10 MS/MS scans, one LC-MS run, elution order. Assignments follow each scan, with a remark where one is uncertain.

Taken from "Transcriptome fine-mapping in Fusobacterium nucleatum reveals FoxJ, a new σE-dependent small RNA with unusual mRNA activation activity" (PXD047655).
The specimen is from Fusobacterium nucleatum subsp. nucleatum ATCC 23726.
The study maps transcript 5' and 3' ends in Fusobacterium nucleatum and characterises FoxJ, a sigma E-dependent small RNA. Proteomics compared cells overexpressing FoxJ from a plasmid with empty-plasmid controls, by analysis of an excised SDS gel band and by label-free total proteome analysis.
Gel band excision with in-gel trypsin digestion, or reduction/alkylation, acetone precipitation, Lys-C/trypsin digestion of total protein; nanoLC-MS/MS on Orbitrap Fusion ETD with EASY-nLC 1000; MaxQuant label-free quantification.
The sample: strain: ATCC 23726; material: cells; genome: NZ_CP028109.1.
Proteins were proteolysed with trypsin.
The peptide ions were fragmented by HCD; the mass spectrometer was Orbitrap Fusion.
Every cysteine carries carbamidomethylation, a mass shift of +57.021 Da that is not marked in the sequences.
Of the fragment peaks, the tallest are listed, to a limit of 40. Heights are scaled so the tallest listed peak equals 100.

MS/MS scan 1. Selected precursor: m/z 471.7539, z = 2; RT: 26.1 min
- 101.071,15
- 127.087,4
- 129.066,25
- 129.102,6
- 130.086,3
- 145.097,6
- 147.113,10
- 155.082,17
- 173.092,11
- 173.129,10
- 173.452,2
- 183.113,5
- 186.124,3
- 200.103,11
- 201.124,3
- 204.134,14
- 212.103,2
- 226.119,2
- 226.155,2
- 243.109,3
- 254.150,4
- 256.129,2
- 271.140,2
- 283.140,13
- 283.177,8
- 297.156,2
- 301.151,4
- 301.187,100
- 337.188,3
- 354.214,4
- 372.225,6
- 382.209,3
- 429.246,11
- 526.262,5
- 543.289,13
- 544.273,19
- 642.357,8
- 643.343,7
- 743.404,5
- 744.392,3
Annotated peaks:
147.113  y1
204.134  y2
301.187  y3
372.225  y4
429.246  y5
543.289  y6
642.357  y7
743.404  y8
129.066  b2
200.103  b3
301.151  b4
129.102  y1-H2O
130.086  y1-NH3
186.124  y2-H2O
283.177  y3-H2O
354.214  y4-H2O
526.262  y6-NH3
283.140  b4-H2O
382.209  b5-H2O
101.071  a2
127.087  internal PG-CO
145.097  internal AT-CO
155.082  internal PG
173.092  internal AT
173.129  internal TV-CO
183.113  internal TV-H2O
201.124  internal TV
226.119  internal GAP
243.109  internal NGA
271.140  internal VNG
Interpretation: GAATVNGAPGK
Match confidence: 0.99
Calculated monoisotopic mass: 941.4930 Da

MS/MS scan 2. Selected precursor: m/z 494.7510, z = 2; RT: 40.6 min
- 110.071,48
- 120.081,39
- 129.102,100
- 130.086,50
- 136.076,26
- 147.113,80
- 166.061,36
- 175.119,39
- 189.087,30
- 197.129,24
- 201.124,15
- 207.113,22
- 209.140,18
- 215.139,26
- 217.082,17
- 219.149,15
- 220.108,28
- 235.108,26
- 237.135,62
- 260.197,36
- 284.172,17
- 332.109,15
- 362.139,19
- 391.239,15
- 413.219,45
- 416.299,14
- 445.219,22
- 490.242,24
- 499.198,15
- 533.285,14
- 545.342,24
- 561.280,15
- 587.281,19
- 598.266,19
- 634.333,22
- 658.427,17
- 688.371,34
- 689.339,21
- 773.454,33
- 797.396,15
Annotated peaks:
147.113  y1
260.197  y2
391.239  y3
445.219  y7++
237.135  b2
598.266  b5
129.102  y1-H2O
130.086  y1-NH3
688.371  y6-CH4SO
413.219  y7-CH4SO++
209.140  a2
362.139  internal M[Oxidation]VD
499.198  internal HM[Oxidation]VD
110.071  imm H
Interpretation: VHM[Oxidation]VDMIK
Match confidence: 0.99
Calculated monoisotopic mass: 987.4882 Da
Likely co-fragmented peptide: SEDLELKR, 2+, precursor 495.27. Ions: y1 175.119, b2 217.082, b3 332.109, y3 416.299, y4 545.342, y5 658.427, y6 773.454

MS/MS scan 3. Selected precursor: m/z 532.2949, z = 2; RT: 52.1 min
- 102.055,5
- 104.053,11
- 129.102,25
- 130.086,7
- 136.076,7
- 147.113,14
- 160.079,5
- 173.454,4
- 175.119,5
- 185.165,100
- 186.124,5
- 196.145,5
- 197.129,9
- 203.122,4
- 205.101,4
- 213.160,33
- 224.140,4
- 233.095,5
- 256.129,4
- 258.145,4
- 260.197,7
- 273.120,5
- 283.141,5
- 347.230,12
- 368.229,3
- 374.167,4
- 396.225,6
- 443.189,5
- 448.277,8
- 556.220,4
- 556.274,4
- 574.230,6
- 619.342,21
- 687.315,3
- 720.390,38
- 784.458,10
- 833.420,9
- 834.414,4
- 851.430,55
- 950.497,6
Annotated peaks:
147.113  y1
260.197  y2
347.230  y3
448.277  y4
619.342  y6
720.390  y7
851.430  y8
950.497  y9
213.160  b2
129.102  y1-H2O
130.086  y1-NH3
833.420  y8-H2O
185.165  a2
205.101  internal MT-CO
233.095  internal MT
273.120  internal TGN
374.167  internal TGNT
104.053  imm M
Interpretation: LVMTGNTSIK
Match confidence: 0.99
Calculated monoisotopic mass: 1062.5743 Da

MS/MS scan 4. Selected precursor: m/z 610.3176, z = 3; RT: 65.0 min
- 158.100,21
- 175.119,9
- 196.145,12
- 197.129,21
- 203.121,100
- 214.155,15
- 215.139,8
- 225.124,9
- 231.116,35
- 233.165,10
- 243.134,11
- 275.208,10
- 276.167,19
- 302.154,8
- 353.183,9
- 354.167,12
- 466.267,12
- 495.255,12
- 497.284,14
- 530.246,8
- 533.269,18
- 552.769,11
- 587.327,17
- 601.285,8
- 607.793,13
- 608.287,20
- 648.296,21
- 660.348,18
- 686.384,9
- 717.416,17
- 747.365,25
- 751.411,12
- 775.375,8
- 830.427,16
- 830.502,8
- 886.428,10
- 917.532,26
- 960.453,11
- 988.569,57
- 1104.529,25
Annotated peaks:
175.119  y1
276.167  y2
533.269  y4
648.296  y5
747.365  y6
495.255  y9++
607.793  y11-H2O++
608.287  y11-NH3++
225.124  b2-NH3
353.183  b3-H2O
354.167  b3-NH3
466.267  b4-H2O
214.155  a2
Interpretation: QIELIENGGKVDQETR
Match confidence: 0.90
Calculated monoisotopic mass: 1827.9327 Da
Likely co-fragmented peptide: MVASIEEAIKK, 2+, precursor 609.84. Ions: b2 231.116, y2 275.208, b3 302.154, y6 717.416, y7 830.502, y8 917.532, y9 988.569

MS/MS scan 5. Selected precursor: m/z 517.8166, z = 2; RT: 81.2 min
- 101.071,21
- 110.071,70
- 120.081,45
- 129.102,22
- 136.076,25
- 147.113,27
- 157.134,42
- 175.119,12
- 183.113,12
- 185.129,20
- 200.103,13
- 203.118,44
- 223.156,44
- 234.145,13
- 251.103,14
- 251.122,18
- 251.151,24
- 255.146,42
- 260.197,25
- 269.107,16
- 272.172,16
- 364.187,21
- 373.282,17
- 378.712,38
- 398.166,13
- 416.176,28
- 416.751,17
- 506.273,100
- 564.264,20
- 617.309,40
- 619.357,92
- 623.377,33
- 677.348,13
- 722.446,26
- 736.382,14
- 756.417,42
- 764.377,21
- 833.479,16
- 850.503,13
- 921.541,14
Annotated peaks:
147.113  y1
260.197  y2
373.282  y3
623.377  y5
722.446  y6
850.503  y7
921.541  y8
185.129  b2
129.102  y1-H2O
833.479  y7-NH3
416.751  y7-H2O++
157.134  a2
364.187  internal SYL
101.071  imm Q
136.076  imm Y
Interpretation: LAQVSYLLK
Match confidence: 0.99
Calculated monoisotopic mass: 1033.6172 Da
Likely co-fragmented peptide: FMHISFPR, 2+, precursor 517.77. Ions: y1 175.119, y2 272.172, b3 416.176, y4 506.273, y5 619.357, y6 756.417

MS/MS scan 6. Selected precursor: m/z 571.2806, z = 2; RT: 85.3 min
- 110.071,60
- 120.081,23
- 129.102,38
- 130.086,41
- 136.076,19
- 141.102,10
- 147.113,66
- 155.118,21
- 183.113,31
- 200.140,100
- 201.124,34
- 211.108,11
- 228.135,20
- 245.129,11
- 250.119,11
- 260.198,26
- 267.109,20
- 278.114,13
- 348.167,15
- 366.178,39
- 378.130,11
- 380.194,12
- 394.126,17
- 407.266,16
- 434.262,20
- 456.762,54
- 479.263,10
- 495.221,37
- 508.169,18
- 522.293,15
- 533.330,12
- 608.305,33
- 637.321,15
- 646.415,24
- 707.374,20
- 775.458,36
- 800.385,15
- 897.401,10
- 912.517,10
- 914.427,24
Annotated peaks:
147.113  y1
260.198  y2
407.266  y3
522.293  y4
637.321  y5
800.385  y6
914.427  y7
228.135  b2
129.102  y1-H2O
130.086  y1-NH3
897.401  y7-NH3
211.108  b2-NH3
200.140  a2
378.130  internal DDF
394.126  internal YDD
508.169  internal NYDD
120.081  imm F
136.076  imm Y
Interpretation: NLNYDDFIK
Match confidence: 0.99
Calculated monoisotopic mass: 1140.5451 Da
Likely co-fragmented peptide: DLHELVSSIK, 2+, precursor 570.82. Ions: b3 366.178, y4 434.262, b4 495.221, y5 533.330, b5 608.305, y6 646.415, b6 707.374, y7 775.458, y8 912.517

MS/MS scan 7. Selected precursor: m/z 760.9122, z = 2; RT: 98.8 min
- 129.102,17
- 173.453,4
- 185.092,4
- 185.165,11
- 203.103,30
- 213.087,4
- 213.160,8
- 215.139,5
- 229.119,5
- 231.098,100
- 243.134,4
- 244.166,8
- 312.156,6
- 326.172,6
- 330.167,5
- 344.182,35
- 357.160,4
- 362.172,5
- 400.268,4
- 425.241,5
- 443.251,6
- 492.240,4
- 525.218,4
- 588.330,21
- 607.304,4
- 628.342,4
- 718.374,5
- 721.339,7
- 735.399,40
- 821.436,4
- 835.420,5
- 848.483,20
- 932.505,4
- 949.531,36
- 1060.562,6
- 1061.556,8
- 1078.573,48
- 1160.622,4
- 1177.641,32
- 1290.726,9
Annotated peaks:
244.166  y2
400.268  y3
588.330  y5
735.399  y6
848.483  y7
949.531  y8
1078.573  y9
1177.641  y10
1290.726  y11
231.098  b2
344.182  b3
443.251  b4
129.102  y1-H2O
718.374  y6-NH3
932.505  y8-NH3
1060.562  y9-H2O
1061.556  y9-NH3
1160.622  y10-NH3
213.087  b2-H2O
326.172  b3-H2O
425.241  b4-H2O
203.103  a2
185.165  internal IV-CO
213.160  internal IV
215.139  internal TI
229.119  internal VE
243.134  internal EI
312.156  internal VET-H2O
330.167  internal VET
492.240  internal FGMR
Interpretation: TEIVETIFGMRPK
Match confidence: 0.99
Calculated monoisotopic mass: 1519.8069 Da

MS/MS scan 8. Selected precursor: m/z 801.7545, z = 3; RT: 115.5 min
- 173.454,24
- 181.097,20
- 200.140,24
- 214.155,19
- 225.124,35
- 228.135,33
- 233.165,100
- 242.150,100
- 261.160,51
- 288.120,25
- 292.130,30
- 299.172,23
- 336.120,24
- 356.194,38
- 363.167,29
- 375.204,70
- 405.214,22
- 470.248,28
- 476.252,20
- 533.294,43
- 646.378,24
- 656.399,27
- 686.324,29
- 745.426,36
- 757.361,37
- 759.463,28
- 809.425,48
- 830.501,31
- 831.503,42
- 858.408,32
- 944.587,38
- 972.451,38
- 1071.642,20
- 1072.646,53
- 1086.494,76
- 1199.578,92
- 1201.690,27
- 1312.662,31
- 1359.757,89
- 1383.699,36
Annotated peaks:
470.248  y4
686.324  y6
757.361  y7
858.408  y8
972.451  y9
1086.494  y10
1199.578  y11
1312.662  y12
1383.699  y13
261.160  b2
375.204  b3
233.165  a2
288.120  internal ASE
356.194  internal NLQ
363.167  internal YQA
405.214  internal QIY
476.252  internal IYQA
Interpretation: FINLQIYQAILNNTASEHSAR
Match confidence: 0.99
Calculated monoisotopic mass: 2402.2343 Da
Likely co-fragmented peptide: IQGTEGALALISEAVK, 2+, precursor 800.45. Ions: b2 242.150, b3 299.172, y5 533.294, y6 646.378, y7 759.463, y8 830.501, y11 1071.642

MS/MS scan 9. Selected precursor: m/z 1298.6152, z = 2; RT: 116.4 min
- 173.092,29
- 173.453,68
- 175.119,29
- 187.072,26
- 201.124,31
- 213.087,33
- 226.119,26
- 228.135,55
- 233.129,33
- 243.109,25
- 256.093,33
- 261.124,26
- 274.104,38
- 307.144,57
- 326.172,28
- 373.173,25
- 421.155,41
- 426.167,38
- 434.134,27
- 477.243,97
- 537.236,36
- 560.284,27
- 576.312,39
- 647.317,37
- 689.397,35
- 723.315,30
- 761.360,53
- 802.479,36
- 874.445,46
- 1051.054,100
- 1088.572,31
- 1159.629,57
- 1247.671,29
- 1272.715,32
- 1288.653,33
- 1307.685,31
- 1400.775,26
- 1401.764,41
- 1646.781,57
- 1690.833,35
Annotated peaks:
560.284  y4
647.317  y5
761.360  y6
874.445  y7
1088.572  y9
1288.653  y11
1690.833  y15
201.124  b2
373.173  b4
256.093  internal TGD-H2O
274.104  internal TGD
421.155  internal CPY
434.134  internal TGDC
Interpretation: VTGDCPYLSSDIAETILNSHFEK
Match confidence: 0.90
Calculated monoisotopic mass: 2595.2163 Da

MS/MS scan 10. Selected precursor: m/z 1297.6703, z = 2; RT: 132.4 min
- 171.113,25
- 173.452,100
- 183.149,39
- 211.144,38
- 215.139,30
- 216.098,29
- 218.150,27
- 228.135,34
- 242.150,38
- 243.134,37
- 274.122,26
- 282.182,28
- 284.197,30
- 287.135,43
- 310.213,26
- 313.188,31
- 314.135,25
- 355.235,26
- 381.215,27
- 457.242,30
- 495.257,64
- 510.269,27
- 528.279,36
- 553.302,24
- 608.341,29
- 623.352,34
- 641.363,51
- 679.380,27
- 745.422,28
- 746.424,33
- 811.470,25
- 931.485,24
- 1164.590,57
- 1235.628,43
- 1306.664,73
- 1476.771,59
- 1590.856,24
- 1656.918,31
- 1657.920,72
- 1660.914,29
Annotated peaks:
218.150  y2
746.424  y7
Interpretation: VNPTDNEWNPDILNILALNVMAK
Match confidence: 0.60
Competing matches: anything else [0.40]